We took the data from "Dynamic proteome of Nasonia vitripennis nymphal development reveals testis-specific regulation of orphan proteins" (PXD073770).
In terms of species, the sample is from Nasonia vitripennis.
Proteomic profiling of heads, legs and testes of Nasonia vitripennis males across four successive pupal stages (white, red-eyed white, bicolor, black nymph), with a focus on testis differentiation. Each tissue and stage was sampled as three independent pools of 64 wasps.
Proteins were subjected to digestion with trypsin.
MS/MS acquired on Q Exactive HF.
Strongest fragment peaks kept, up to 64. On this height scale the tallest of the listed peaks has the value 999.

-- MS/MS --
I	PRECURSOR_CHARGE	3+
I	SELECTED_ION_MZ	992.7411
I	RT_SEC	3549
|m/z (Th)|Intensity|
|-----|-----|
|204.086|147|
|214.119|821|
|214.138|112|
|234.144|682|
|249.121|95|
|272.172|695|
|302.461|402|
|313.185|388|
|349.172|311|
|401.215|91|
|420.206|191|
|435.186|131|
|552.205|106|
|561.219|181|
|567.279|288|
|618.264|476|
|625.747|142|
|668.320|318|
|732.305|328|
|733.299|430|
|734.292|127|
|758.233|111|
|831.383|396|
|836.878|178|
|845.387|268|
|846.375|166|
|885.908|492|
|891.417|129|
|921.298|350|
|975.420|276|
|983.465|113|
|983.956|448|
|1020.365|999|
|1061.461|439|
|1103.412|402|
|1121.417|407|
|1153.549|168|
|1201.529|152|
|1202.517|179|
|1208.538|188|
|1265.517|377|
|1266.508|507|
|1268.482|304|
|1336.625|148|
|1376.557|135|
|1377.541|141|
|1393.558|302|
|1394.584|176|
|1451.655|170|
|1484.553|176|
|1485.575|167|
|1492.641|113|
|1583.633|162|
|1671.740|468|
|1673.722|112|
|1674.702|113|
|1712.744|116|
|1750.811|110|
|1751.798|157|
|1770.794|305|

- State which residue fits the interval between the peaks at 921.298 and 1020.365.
  A residue mass of 99.068, that of valine (V), matches the observed gap of 99.067.

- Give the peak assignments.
  y2 at 272.17; y3 at 401.22; y5 at 618.26; y6 at 732.31; y7 at 845.39; y9 at 1061.46; y11 at 1265.52; y13 at 1492.64; b7 at 758.23; b8 at 921.30; b9 at 1020.37; b10 at 1121.42; b11 at 1268.48; b13 at 1484.55; b14 at 1583.63; y12-17 at 1376.56; b10-18 at 1103.41; b10-18^2 at 552.21; int GDYV at 435.19

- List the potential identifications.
  HGM[+15.9949]EDGDYVTFSEVQGM[+15.9949]SELNGC[+57.0215]EPR (confidence 99%)
Probably co-isolated: NVVGYDKDYVYTFADSK [z=2] - b2 at 214.12; y2 at 234.14; b3 at 313.19; y3 at 349.17; y4 at 420.21; y6 at 668.32; y7 at 831.38; b8 at 891.42; b10 at 1153.55; y10 at 1208.54; y11 at 1336.63; y12 at 1451.66; y14 at 1671.74